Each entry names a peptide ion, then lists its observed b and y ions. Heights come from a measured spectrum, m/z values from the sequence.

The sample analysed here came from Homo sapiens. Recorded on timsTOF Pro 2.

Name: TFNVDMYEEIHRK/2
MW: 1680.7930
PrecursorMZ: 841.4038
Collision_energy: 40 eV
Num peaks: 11
303.2139 972 y2
363.1663 999 b3
440.2728 520 y3
553.3569 958 y4
682.3995 739 y5
708.3021 561 b6
811.4421 342 y6
974.5054 657 y7
1105.5459 575 y8
1220.5729 712 y9
1433.6842 643 y11

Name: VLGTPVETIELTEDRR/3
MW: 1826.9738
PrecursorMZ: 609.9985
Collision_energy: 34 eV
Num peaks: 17
270.1812 211 b3
331.2201 372 y2
371.2289 189 b4
446.2470 221 y3
459.7356 183 y7^2
566.8015 261 y9^2
631.3228 315 y10^2
676.3373 302 y5
680.8570 255 y11^2
729.3834 999 y12^2
779.9072 268 y13^2
789.4213 110 y6
808.4179 885 y14^2
864.9600 158 y15^2
918.4639 63 y7
1132.5957 117 y9
1261.6383 110 y10

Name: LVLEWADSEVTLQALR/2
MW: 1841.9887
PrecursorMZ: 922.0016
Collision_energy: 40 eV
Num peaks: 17
213.1598 803 b2
326.2438 783 b3
359.2401 999 y3
455.2864 450 b4
487.2987 284 y4
600.3828 519 y5
641.3657 685 b5
701.4305 568 y6
712.4028 333 b6
800.4988 441 y7
827.4298 176 b7
929.5414 460 y8
1131.6005 343 y10
1142.5729 392 b10
1202.6376 323 y11
1243.6205 98 b11
1484.7632 98 b13

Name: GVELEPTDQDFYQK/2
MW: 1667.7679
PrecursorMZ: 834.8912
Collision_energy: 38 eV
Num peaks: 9
286.1397 999 b3
399.2238 143 b4
528.2664 992 b5
625.3192 315 b6
726.3668 225 b7
828.3887 406 y6
1044.4633 293 y8
1141.5160 616 y9
1270.5586 473 y10

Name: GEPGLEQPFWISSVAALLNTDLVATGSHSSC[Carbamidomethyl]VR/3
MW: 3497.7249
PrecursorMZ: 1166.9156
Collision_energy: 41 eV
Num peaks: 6
454.2296 405 b5
583.2722 405 b6
711.3308 734 b7
858.9203 999 y16^2
1061.4792 304 y10
1458.7373 316 y27^2

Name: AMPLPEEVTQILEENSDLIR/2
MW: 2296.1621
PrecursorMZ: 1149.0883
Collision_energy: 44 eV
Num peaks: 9
288.2030 999 y2
300.1376 301 b3
413.2217 838 b4
717.3890 279 y6
846.4316 677 y7
867.4280 784 b8
975.4742 505 y8
1088.5582 193 y9
1430.7485 333 y12

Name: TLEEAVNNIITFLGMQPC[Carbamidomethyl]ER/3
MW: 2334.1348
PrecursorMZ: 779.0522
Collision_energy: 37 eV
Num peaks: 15
464.1922 369 y3
544.2613 333 b5
561.2449 434 y4
643.3297 558 b6
676.3285 434 y11^2
689.3035 376 y5
757.3727 72 b7
820.3440 297 y6
871.4156 999 b8
877.3655 376 y7
984.4996 398 b9
990.4495 333 y8
1137.5179 340 y9
1198.6313 268 b11
1238.5657 319 y10

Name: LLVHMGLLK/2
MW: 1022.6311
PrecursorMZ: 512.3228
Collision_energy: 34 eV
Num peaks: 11
260.1969 625 y2
373.2809 496 y3
430.3024 671 y4
463.3027 282 b4
561.3429 999 y5
594.3432 359 b5
651.3647 671 b6
698.4018 412 y6
764.4487 496 b7
797.4702 305 y7
910.5543 168 y8

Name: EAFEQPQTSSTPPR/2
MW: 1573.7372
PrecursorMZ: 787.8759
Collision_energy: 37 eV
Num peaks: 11
348.1554 881 b3
369.2245 999 y3
470.2722 500 y4
477.1980 500 b4
557.3042 715 y5
605.2566 548 b5
644.3362 490 y6
745.3839 705 y7
970.4952 979 y9
1098.5538 637 y10
1227.5964 568 y11

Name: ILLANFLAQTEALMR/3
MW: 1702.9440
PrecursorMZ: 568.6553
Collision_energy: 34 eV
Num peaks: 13
227.1754 579 b2
306.1594 421 y2
419.2435 668 y3
490.2806 533 y4
525.3395 563 b5
619.3232 999 y5
672.4079 894 b6
720.3709 413 y6
848.4294 766 y7
856.5291 323 b8
919.4666 383 y8
1032.5507 143 y9
1179.6190 255 y10

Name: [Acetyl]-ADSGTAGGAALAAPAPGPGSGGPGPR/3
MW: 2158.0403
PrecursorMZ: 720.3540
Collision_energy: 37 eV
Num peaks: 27
229.0819 593 b2
272.1717 388 y2
316.1139 478 b3
391.2012 460 y9^2
468.2383 957 y11^2
474.1831 388 b5
503.7569 605 y12^2
540.2889 369 y6
545.2202 539 b6
552.2833 793 y13^2
587.8018 430 y14^2
602.2416 327 b7
627.3209 297 y7
659.2631 533 b8
684.3423 575 y8
715.3810 151 y17^2
730.3002 448 b9
781.3951 279 y9
801.3373 375 b10
838.4166 999 y10
914.4214 327 b11
935.4694 520 y11
1006.5065 551 y12
1056.4956 224 b13
1103.5592 612 y13
1174.5963 139 y14
1245.6334 54 y15

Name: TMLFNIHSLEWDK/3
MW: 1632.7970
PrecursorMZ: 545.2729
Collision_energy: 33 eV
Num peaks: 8
448.2191 419 y3
577.2617 987 y4
690.3457 271 y5
701.3617 999 y11^2
777.3777 518 y6
914.4366 296 y7
1027.5208 530 y8
1141.5636 395 y9

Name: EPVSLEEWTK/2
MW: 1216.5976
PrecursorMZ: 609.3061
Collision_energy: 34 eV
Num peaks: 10
248.1605 234 y2
326.1711 264 b3
413.2031 455 b4
434.2398 999 y3
563.2824 400 y4
692.3250 298 y5
805.4091 361 y6
892.4411 446 y7
970.4517 149 b8
991.5095 225 y8